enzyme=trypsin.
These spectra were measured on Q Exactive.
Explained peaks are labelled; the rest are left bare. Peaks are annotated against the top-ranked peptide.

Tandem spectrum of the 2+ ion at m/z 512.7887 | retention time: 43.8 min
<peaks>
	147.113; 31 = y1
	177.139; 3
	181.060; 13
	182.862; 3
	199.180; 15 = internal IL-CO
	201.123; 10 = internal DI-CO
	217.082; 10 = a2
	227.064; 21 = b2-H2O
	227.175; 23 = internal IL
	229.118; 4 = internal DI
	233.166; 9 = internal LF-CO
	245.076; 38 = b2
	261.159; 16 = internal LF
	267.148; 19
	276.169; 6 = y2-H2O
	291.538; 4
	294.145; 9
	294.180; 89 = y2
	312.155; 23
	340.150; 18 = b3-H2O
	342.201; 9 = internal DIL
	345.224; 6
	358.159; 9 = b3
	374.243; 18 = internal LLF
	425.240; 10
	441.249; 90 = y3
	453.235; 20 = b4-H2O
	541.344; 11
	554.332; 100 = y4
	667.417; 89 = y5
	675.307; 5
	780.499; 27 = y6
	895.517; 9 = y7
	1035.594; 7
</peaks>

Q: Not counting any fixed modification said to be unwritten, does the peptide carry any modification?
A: None to report.

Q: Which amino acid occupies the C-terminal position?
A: K, that is, lysine.

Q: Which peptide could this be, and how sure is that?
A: EDILLFFK
P(correct): 99%